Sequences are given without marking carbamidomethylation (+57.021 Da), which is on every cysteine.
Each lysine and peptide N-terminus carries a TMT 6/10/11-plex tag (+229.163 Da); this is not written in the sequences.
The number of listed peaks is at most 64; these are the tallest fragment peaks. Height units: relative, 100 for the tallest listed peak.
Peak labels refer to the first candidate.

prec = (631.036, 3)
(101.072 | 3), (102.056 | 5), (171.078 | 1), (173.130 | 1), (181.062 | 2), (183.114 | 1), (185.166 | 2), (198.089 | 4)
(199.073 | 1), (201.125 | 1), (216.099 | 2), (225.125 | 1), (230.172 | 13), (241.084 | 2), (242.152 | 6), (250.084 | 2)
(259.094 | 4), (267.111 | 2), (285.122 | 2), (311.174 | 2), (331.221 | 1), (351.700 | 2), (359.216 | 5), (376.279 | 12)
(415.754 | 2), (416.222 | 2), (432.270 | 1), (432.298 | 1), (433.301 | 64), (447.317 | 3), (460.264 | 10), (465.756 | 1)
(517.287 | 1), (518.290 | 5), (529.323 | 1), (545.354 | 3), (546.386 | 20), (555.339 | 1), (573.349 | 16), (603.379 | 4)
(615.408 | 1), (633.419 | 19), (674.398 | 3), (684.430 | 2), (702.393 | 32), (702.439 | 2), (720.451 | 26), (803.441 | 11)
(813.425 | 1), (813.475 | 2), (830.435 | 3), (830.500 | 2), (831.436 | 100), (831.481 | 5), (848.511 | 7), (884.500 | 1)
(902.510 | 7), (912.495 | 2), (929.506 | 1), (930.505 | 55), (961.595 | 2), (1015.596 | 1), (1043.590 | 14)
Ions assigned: 376.279 y1 +K; 433.301 y2 +G; 546.386 y3 +L; 633.419 y4 +S; 720.451 y5 +S; 848.511 y6 +Q; 961.595 y7 +L; 359.216 b1 +E; 460.264 b2 +T; 573.349 b3 +I; 702.393 b4 +E; 831.436 b5 +E; 930.505 b6 +V; 1043.590 b7 +L; 615.408 y4-H2O; 702.439 y5-H2O; 830.500 y6-H2O; 831.481 y6-NH3; 415.754 y6-H2O++; 555.339 b3-H2O; 813.425 b5-H2O; 912.495 b6-H2O; 331.221 a1; 432.270 a2; 545.354 a3; 674.398 a4; 803.441 a5; 902.510 a6; 1015.596 a7; 173.130 int(SL-CO); 183.114 int(SL-H2O); 198.089 int(QS-H2O); 201.125 int(SL); 216.099 int(QS); 241.084 int(EE-H2O); 242.152 int(LQ); 259.094 int(EE); 101.072 immonium Q; 102.056 immonium E; 230.172 intact tag
Matches:
1. ETIEEVLQSSLGK (confident, 99%)
PTMs: only the fixed ones; Molecular formula: C77[13C]8H145N17[15N]2O28; Monoisotopic mass: 1890.0716 Da; Matched intensity: 91%; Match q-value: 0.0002; Source protein: DNA-directed DNA polymerase (Dhaf_0050, B8FY14)

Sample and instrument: The sample was obtained from Desulfitobacterium hafniense DCB-2. Sample details: strain: DCB-2; material: cells; extract: OFF-Gel peptide fraction; fraction: 01. Proteins were cut into peptides with trypsin. Spectra were recorded on Orbitrap Fusion Lumos using HCD fragmentation.